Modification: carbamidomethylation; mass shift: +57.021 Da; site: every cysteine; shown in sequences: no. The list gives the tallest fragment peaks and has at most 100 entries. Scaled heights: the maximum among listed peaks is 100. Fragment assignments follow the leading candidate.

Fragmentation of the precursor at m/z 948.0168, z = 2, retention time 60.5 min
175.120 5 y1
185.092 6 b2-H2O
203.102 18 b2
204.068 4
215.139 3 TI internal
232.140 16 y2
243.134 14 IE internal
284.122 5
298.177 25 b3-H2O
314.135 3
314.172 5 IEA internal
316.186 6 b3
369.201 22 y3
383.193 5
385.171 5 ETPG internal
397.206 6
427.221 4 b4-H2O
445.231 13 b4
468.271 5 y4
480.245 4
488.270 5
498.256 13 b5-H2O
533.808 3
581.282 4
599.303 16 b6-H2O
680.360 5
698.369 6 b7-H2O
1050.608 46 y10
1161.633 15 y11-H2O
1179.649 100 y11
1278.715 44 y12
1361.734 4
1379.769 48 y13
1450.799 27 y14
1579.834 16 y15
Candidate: TTIEATVETPGTILVHGR
Assignment confidence: 0.99
Chemical formula: C82H139N23O28
Precursor mass error: +1.6 ppm
Share of listed intensity explained: 91%
Cleavages seen: 11 of 17
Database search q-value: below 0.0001
Neutral mass: 1894.019 Da
Order not shown by the fragments: T9-L14

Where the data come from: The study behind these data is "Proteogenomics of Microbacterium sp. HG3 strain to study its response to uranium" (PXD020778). Sample from Microbacterium sp. Experimental condition: strain: HG3. The protein sample was treated with trypsin for digestion. Instrument of acquisition: Q Exactive HF.